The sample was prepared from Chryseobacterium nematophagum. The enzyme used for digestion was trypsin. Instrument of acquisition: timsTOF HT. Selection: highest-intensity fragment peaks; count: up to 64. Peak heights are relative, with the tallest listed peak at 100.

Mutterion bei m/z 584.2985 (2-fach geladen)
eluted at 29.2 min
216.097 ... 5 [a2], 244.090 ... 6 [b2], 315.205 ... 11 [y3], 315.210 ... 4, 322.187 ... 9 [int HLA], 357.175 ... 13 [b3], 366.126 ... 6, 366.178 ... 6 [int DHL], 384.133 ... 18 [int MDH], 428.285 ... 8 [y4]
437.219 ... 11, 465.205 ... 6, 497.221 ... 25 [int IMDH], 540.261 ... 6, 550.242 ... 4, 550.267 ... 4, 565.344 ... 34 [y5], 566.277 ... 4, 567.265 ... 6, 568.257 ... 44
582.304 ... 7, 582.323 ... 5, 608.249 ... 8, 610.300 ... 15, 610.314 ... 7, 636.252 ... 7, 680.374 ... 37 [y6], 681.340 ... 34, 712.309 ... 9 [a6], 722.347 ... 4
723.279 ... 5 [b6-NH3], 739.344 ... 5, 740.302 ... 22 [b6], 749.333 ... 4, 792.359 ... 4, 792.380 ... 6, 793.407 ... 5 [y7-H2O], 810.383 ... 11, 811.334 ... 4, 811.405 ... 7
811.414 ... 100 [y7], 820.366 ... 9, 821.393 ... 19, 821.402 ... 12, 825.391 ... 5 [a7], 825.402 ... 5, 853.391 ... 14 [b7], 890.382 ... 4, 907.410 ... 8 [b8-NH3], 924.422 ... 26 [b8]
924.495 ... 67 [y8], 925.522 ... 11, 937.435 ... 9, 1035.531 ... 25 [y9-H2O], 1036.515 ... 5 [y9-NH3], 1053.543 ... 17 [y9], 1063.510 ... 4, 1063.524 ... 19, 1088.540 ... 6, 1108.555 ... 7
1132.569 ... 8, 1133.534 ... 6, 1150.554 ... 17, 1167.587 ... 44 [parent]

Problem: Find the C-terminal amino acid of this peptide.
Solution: Residue: lysine (K).

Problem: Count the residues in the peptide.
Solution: 10 residues long.

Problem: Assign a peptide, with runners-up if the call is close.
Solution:
- NEIMDHLAPK | confident

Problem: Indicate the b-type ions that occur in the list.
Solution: b2, b3, b6, b7 and b8.

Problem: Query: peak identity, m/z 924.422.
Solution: What appears at m/z 924.422 is b8, namely the first 8 residues (NEIMDHLA), charge 1+.